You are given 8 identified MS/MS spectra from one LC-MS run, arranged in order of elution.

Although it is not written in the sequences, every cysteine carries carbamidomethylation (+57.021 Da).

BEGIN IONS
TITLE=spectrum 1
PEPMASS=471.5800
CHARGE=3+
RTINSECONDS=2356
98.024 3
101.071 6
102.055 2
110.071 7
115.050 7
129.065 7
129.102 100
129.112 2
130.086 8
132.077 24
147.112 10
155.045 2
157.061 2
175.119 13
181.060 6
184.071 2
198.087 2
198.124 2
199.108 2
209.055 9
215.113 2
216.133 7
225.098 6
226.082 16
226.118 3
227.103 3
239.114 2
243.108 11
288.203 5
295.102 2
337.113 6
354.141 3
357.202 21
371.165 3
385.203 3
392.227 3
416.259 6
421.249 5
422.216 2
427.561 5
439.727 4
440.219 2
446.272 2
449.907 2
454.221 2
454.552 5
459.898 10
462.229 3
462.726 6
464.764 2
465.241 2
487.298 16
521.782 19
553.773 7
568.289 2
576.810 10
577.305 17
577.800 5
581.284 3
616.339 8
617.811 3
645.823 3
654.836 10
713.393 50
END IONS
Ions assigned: {"y1 +R": 175.119, "y2 +L": 288.203, "y3 +Q": 416.259, "y4 +A": 487.298, "y5 +E": 616.339, "y6 +P": 713.393, "y6++": 357.202, "y7++ +K": 421.249, "y8++ +S": 464.764, "y9++ +N": 521.782, "b2 +NQ": 243.108, "b3 +Q": 371.165, "y10-H2O++": 576.810, "y10-NH3++": 577.305, "b2-H2O": 225.098, "b2-NH3": 226.082, "b3-NH3": 354.141, "a2": 215.113, "internal-SK-H2O": 198.124, "internal-PE-CO": 199.108, "internal-SK": 216.133, "internal-PE": 227.103, "immonium Q": 101.071, "immonium E": 102.055, "immonium R": 129.112}
Ranked matches: {"NQQNSKPEAQLR": "99%"}
Modified residues: none
Calculated monoisotopic mass: 1411.7168 Da
Mass error: +1.0 ppm
Source protein: C2 domain-containing protein (TRIADDRAFT_22183, B3RSR1)

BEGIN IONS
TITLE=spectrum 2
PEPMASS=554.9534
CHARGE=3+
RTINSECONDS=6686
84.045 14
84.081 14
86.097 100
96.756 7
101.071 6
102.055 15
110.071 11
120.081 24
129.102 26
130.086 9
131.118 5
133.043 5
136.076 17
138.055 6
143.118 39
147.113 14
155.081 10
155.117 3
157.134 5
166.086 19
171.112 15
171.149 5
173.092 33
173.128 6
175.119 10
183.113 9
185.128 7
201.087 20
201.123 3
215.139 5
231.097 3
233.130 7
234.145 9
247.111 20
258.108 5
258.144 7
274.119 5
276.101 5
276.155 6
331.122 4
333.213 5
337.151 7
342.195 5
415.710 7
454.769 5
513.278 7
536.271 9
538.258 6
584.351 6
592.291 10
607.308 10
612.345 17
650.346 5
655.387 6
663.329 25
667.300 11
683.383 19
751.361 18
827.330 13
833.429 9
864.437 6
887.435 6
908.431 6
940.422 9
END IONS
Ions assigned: {"y1 +K": 147.113, "y2 +S": 234.145, "y3 +V": 333.213, "y6 +GSD": 592.291, "y7 +A": 663.329, "y9 +GI": 833.429, "b5": 513.278, "b6 +V": 612.345, "b7 +A": 683.383, "b7++": 342.195, "b8++ +M[Oxidation]": 415.710, "b9 +G": 887.435, "y1-H2O": 129.102, "y1-NH3": 130.086, "a6": 584.351, "a7": 655.387, "internal-AM[Oxidation]G": 276.101, "internal-AGSD": 331.122, "immonium K-NH3": 84.081, "immonium L/I": 86.097}
Ranked matches: {"RADIGVAM[Oxidation]GIAGSDVSK": "99%"}
Modified residues: oxidation on M8
Calculated monoisotopic mass: 1661.8407 Da
Mass error: -1.4 ppm
Source protein: Sodium/potassium-transporting ATPase subunit alpha (TRIADDRAFT_63163, B3RIH3)
Probable co-eluting peptide: AVICESFER, 2+, precursor 555.77. Ions: b2 171.112, y1 175.119, y4 538.258, y5 667.300, y6 827.330, y7 940.422

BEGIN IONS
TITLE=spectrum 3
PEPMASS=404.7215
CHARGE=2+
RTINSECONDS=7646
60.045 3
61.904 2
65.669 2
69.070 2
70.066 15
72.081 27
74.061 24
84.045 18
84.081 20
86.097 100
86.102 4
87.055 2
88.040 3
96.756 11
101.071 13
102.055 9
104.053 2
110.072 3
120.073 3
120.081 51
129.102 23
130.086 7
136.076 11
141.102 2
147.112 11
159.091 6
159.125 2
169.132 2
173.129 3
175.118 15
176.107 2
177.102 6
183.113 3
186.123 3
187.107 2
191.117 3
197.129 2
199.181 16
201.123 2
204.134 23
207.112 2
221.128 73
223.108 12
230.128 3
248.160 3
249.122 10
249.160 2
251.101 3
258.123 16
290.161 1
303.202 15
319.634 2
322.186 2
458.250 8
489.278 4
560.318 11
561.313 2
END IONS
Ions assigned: {"y1 +K": 147.112, "y2 +G": 204.134, "y3 +V": 303.202, "y4 +W": 489.278, "y5 +A": 560.318, "b2 +TF": 249.122, "y1-H2O": 129.102, "y1-NH3": 130.086, "y2-H2O": 186.123, "y2-NH3": 187.107, "a1": 74.061, "a2": 221.128, "internal-AW-CO": 230.128, "internal-AW": 258.123, "immonium V": 72.081, "immonium K-NH3": 84.081, "immonium F": 120.081, "immonium W": 159.091}
Ranked matches: {"TFAWVGK": "99%"}
Modified residues: none
Calculated monoisotopic mass: 807.4279 Da
Mass error: +0.6 ppm
Source protein: Cytosol aminopeptidase domain-containing protein (TRIADDRAFT_37059, B3RJ17)

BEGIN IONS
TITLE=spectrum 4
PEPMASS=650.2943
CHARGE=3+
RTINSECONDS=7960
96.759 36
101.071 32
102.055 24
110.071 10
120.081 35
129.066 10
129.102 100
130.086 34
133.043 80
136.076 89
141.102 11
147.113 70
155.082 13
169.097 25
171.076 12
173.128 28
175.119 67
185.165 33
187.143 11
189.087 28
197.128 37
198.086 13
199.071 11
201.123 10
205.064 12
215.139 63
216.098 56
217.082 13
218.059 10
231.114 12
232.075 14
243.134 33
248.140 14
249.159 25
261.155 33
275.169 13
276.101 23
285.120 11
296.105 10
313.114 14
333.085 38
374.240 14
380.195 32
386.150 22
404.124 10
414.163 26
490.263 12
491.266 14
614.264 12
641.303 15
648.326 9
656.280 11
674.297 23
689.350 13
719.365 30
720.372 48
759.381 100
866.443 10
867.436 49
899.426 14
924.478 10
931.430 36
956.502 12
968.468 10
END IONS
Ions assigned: {"y1 +K": 147.113, "y2 +N": 261.155, "y3 +L": 374.240, "y6 +PCQ": 759.381, "y6++": 380.195, "y8 +GD": 931.430, "b2 +LE": 243.134, "b6": 674.297, "y1-H2O": 129.102, "y1-NH3": 130.086, "a2": 215.139, "internal-CGD": 333.085, "internal-PCQ": 386.150, "internal-ACGD": 404.124, "immonium Q": 101.071, "immonium E": 102.055, "immonium C(cam)": 133.043}
Ranked matches: {"LEESNTLACGDPCQLNK": "90%"}
Modified residues: only the fixed ones
Calculated monoisotopic mass: 1947.8666 Da
Mass error: -2.8 ppm
Source protein: Uncharacterized protein (TRIADDRAFT_54273, B3RRK3)

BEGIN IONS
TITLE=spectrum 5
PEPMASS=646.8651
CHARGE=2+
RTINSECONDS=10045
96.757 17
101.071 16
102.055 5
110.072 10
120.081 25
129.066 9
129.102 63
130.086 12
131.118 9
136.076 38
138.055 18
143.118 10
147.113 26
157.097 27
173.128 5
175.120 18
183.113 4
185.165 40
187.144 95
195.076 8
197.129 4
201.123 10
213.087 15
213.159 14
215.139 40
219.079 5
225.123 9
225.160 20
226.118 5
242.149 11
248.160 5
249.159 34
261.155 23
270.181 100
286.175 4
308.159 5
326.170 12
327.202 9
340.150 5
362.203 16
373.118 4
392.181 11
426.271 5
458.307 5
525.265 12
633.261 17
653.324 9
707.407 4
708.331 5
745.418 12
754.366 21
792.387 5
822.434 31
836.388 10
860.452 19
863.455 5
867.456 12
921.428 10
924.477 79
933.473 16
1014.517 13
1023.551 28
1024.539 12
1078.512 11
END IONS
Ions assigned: {"y1 +K": 147.113, "y2 +N": 261.155, "y3 +T": 362.203, "y4 +Y": 525.265, "y5 +Q": 653.324, "y6 +T": 754.366, "y7 +L": 867.456, "y8 +G": 924.477, "y9 +V": 1023.551, "b2 +GV": 157.097, "b3 +I": 270.181, "b5 +VG": 426.271, "y1-NH3": 130.086, "a2": 129.102, "internal-VI-CO": 185.165, "internal-LT-CO": 187.144, "internal-LT-H2O": 197.129, "internal-VI": 213.159, "internal-LT": 215.139, "immonium Q": 101.071, "immonium Y": 136.076}
Ranked matches: {"GVIVGLTQYTNK": "99%"}
Modified residues: none
Calculated monoisotopic mass: 1291.7136 Da
Mass error: +1.6 ppm
Source protein: Probable glycerol kinase (TRIADDRAFT_20207, B3RIG4)

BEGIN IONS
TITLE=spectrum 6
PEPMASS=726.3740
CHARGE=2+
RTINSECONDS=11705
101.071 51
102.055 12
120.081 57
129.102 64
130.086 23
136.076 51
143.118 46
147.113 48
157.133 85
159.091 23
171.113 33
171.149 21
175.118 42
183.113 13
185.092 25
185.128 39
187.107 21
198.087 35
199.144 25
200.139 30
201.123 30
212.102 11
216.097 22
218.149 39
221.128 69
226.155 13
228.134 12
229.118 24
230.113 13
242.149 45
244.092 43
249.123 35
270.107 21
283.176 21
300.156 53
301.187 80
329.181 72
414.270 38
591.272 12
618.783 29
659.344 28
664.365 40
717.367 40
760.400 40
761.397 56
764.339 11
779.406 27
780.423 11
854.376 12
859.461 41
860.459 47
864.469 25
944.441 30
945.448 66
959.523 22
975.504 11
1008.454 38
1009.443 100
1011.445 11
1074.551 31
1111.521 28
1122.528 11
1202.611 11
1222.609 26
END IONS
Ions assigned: {"y1 +K": 147.113, "y2 +A": 218.149, "y6": 664.365, "y8 +SI": 864.469, "y11 +TEQ": 1222.609, "b2 +QT": 230.113, "y1-H2O": 129.102, "y1-NH3": 130.086, "y2-H2O": 200.139, "y2-NH3": 201.123, "y9-NH3": 975.504, "b2-H2O": 212.102, "a1": 101.071, "precursor-H2O++": 717.367, "immonium E": 102.055, "immonium F": 120.081}
Ranked matches: {"QTTEQSIGELFAK": "90%"}
Modified residues: none
Calculated monoisotopic mass: 1450.7304 Da
Mass error: +2.1 ppm
Source protein: RRM domain-containing protein (TRIADDRAFT_28438, B3S2W8)

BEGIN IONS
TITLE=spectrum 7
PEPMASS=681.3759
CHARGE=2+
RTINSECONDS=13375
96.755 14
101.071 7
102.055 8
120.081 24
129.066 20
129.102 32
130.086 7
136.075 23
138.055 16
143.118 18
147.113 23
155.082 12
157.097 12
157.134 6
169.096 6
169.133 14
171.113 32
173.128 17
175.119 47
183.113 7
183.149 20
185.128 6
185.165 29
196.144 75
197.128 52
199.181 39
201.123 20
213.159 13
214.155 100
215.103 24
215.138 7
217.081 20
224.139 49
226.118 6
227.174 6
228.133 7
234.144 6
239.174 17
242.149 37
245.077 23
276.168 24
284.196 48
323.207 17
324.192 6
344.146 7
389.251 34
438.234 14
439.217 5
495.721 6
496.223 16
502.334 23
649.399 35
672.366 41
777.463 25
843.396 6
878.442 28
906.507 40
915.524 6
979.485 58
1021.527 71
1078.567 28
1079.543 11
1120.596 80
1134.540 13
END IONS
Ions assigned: {"y1 +R": 175.119, "y2 +T": 276.168, "y3 +L": 389.251, "y4 +L": 502.334, "y5 +F": 649.399, "y6 +Q": 777.463, "y7 +E": 906.507, "y8 +D": 1021.527, "y9 +V": 1120.596, "b2 +QI": 242.149, "b2-H2O": 224.139, "b3-H2O": 323.207, "b3-NH3": 324.192, "b4-H2O": 438.234, "b4-NH3": 439.217, "b7-NH3": 843.396, "a1": 101.071, "a2": 214.155, "precursor-H2O++": 672.366, "internal-IV-CO": 185.165, "internal-LT-H2O": 197.128, "internal-LL-CO": 199.181, "internal-IV": 213.159, "internal-VD": 215.103, "internal-LT": 215.138, "internal-DE-CO": 217.081, "internal-LL": 227.174, "internal-DE": 245.077, "internal-VDE": 344.146, "immonium E": 102.055, "immonium F": 120.081}
Ranked matches: {"QIVDEQFLLTR": "99%"}
Modified residues: none
Calculated monoisotopic mass: 1360.7351 Da
Mass error: +1.6 ppm
Source protein: Very long-chain specific acyl-CoA dehydrogenase, mitochondrial (TRIADDRAFT_20833, B3RN56)

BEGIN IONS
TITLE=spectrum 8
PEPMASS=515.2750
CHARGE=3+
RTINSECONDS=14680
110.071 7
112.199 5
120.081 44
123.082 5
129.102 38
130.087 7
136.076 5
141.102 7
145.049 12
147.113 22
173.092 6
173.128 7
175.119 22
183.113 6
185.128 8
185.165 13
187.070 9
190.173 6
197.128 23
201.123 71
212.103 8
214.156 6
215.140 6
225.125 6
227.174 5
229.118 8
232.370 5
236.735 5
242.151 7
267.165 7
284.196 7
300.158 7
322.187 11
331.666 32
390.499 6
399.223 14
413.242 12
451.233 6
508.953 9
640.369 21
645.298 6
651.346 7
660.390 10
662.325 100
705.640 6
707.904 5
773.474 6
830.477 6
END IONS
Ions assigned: {"y1 +R": 175.119, "y2 +F": 322.187, "y3 +E": 451.233, "y5 +PN": 662.325, "y5++": 331.666, "b4": 399.223, "b6 +LQ": 640.369, "y5-NH3": 645.298, "a2": 185.165, "internal-AL": 185.128, "internal-DA": 187.070, "internal-PN": 212.103, "internal-LQ-CO": 214.156, "internal-LQ": 242.151, "immonium F": 120.081}
Ranked matches: {"LVDALQLEPNEFR": "99%"}
Modified residues: none
Calculated monoisotopic mass: 1542.8042 Da
Mass error: -0.7 ppm
Source protein: Myosin motor domain-containing protein (TRIADDRAFT_20764, B3RQ46)

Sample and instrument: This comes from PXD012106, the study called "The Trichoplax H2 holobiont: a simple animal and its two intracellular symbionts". Organism: Trichoplax sp. H2. Metaproteomics of whole Trichoplax H2 animals hosting two intracellular bacterial symbionts. Pooled samples of 10 or 30 individuals were analysed to characterise symbiont physiology. No experimental contrast between conditions is designed. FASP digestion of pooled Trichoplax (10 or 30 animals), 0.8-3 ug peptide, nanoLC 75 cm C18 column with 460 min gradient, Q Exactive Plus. Sample conditions: material: whole animals. Protease: trypsin. The data were collected using HCD fragmentation.